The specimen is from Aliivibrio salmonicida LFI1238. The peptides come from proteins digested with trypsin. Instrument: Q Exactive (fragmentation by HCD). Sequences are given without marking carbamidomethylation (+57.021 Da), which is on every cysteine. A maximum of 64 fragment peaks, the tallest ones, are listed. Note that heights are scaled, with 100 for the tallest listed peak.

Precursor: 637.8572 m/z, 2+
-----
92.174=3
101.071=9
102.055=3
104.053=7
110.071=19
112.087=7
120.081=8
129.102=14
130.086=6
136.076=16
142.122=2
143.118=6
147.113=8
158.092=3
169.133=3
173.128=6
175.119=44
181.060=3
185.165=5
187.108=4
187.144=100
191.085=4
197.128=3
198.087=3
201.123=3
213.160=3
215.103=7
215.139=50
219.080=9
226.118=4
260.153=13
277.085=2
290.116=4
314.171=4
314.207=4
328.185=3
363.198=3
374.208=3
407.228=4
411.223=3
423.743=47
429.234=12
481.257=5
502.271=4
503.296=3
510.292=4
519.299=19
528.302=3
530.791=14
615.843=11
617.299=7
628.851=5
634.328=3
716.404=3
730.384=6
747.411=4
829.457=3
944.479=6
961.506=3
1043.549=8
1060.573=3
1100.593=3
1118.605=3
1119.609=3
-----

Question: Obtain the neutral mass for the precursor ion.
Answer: Taking the proton mass 1.00728 off the m/z and then multiplying by 2 gives 1273.700 Da.

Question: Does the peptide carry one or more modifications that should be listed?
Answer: No modifications to list.

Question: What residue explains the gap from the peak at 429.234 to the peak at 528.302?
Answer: Gap of 99.068 observed, consistent with residue mass 99.068 for valine (V).

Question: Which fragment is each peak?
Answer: 112.087 [immonium R-NH3] | 158.092 [y1-NH3+] | 175.119 [y1+] | 185.165 [int(IV-CO)] | 187.108 [int(VD-CO)] | 187.144 [a2+] | 197.128 [b2-H2O+] | 213.160 [int(IV)] | 215.103 [int(VD)] | 215.139 [b2+] | 314.171 [int(VDV)] | 314.207 [b3+] | 328.185 [int(IVD)] | 374.208 [y6++] | 411.223 [b4-H2O+] | 423.743 [y7++] | 429.234 [b4+] | 481.257 [y8++] | 502.271 [y4-NH3+] | 510.292 [b5-H2O+] | 519.299 [y4+] | 528.302 [b5+] | 530.791 [y9++] | 617.299 [y5-NH3+] | 628.851 [p-H2O++] | 634.328 [y5+] | 730.384 [y6-NH3+] | 747.411 [y6+] | 829.457 [y7-NH3+] | 961.506 [y8+] | 1043.549 [y9-NH3+] | 1060.573 [y9+] | 1100.593 [b10+]

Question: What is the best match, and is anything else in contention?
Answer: TIVDVLDSTRR (very high, 99%)

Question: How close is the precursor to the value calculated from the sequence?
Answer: The theoretical m/z is 637.8568, which gives an error of +0.7 ppm.

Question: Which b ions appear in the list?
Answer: b2, b3, b4, b5 and b10.

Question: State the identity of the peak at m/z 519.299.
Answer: The ion observed at m/z 519.299 is y4+. It represents the last 4 residues (STRR), charge 1+.